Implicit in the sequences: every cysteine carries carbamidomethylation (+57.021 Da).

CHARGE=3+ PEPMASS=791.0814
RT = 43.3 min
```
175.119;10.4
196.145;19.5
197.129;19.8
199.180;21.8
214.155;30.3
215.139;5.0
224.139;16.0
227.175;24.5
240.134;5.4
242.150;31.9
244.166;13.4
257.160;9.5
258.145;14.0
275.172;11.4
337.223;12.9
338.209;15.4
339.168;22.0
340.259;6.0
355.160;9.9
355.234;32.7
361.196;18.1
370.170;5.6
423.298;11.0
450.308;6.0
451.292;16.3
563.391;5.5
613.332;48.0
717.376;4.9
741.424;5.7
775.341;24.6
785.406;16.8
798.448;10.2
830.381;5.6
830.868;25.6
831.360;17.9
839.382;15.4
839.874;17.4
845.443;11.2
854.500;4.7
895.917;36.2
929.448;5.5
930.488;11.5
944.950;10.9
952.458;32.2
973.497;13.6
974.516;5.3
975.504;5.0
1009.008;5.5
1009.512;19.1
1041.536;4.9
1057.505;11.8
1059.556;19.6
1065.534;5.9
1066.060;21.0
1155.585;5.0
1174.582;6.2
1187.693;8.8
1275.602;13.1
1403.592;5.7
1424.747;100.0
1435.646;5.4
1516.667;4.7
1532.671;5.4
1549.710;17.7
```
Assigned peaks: y2 at 275.172; y8 at 930.488; y9 at 1059.556; y10 at 1174.582; y11 at 1275.602; y12 at 1435.646; y13 at 1549.710; y13++ at 775.341; y14++ at 839.382; y15++ at 895.917; y16++ at 952.458; y17++ at 1009.008; y18++ at 1065.534; b2 at 242.150; b3 at 355.234; y2-H2O at 257.160; y2-NH3 at 258.145; y9-H2O at 1041.536; y13-NH3 at 1532.671; y14-H2O++ at 830.381; y14-NH3++ at 830.868; b2-H2O at 224.139; b3-H2O at 337.223; b3-NH3 at 338.209; b4-H2O at 450.308; b4-NH3 at 451.292; b5-H2O at 563.391; a2 at 214.155; parent-NH3+++ at 785.406; int LL-CO at 199.180; int LL at 227.175; int LLI at 340.259
Peptide call: QLLILLQNCTDEGEREAIQK, 99%
Mods: only the fixed ones; Theoretical neutral mass: 2370.2213 Da; Mass error: +0.4 ppm; Explained intensity: 51%; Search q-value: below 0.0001; From protein: Ribonuclease P/MRP protein subunit POP5 (POP5, Q969H6); Residues: 121-140; Order not fixed by the main ion series: Q1-L2, G13-I18, Q19-K20

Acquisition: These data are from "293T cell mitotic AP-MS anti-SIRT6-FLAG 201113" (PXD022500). Sample: Homo sapiens. Sample conditions: strain: HEK293T; material: cells; treatment: paclitaxel (mitotic arrest); time: mitosis; medium: DMEM with 10% fetal bovine serum; extract: anti-FLAG immunoprecipitation, in-gel digest. Digested with trypsin. Fragmentation was carried out by HCD, with Q Exactive HF as the instrument.